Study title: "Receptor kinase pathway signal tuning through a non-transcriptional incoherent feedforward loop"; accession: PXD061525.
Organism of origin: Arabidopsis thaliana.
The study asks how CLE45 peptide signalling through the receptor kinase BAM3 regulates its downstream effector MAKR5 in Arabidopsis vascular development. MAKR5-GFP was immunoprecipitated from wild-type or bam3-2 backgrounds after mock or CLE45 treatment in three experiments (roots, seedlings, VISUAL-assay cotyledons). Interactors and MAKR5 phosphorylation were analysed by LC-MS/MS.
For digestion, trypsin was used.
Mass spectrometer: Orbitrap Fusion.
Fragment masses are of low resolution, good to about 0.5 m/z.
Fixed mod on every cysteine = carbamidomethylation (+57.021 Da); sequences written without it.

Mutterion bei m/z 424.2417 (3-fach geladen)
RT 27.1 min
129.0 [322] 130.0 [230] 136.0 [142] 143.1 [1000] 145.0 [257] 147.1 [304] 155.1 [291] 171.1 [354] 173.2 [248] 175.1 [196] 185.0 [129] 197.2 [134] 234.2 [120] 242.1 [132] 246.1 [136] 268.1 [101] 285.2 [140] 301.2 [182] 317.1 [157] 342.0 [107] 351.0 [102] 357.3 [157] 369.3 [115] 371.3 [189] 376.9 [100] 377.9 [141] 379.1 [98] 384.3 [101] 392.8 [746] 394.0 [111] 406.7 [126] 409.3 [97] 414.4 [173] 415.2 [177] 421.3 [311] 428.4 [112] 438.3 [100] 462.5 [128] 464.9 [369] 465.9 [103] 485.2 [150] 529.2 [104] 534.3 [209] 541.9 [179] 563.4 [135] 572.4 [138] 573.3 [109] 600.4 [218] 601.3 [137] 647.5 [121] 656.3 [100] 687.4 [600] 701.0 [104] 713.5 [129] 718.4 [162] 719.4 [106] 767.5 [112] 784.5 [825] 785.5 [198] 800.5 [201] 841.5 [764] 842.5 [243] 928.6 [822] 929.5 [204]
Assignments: y1 (147.1); y3 (357.3); y5 (600.4); y6 (687.4); y7 (784.5); y7++ (392.8); y8 (841.5); y8++ (421.3); y9 (928.6); y9++ (464.9); b2 (171.1); y1-H2O (129.0); a2 (143.1); y7 M+1 (785.5); y8 M+1 (842.5); y9 M+1 (929.5)
Leading candidate: AVATSGPSSRPLK, 0.99
PTMs: none; Calculated mass: 1269.7041 Da; Precursor error: -0.7 ppm; Matched intensity: 52%